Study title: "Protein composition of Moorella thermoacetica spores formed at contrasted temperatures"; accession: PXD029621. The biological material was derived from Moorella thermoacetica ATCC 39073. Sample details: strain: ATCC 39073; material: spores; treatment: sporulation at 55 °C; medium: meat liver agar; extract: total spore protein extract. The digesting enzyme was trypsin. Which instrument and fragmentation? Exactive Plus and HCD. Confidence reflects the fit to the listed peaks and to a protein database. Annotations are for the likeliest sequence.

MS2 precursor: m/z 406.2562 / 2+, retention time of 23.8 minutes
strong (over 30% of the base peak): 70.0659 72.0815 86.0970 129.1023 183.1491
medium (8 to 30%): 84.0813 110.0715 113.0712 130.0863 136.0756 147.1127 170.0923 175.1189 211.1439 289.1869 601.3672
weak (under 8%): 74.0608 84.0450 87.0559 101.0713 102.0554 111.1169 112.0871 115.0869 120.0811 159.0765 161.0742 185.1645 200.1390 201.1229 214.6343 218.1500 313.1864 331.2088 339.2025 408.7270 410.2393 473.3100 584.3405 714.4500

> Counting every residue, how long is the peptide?
A total of 8 residues.

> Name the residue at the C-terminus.
Lysine, written K.

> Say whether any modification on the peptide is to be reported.
Nope.

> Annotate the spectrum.
70.0659 immonium P | 84.0450 immonium Q-NH3 | 84.0813 immonium K-NH3 | 86.0970 immonium L/I | 101.0713 immonium Q | 129.1023 y(1)-H2O | 130.0863 y(1)-NH3 | 147.1127 y(1) | 183.1491 a(2) | 200.1390 y(2)-H2O | 201.1229 y(2)-NH3 | 211.1439 b(2) | 218.1500 y(2) | 289.1869 y(3) | 313.1864 internal LQA | 339.2025 b(3) | 410.2393 b(4) | 473.3100 y(5) | 584.3405 y(6)-NH3 | 601.3672 y(6) | 714.4500 y(7)

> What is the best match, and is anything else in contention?
#1 PLQAIAAK | 0.99

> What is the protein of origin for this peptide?
2-hydroxyglutaryl-CoA dehydratase, D-component (Moth_1446, Q2RII3), residues 286 to 293 (shared; other genes: 1).

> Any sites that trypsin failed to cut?
No, none.

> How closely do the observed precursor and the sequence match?
The deviation from the calculated m/z of 406.2554 is +1.9 ppm.

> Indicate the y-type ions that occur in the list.
y1, y2, y3, y5, y6 and y7.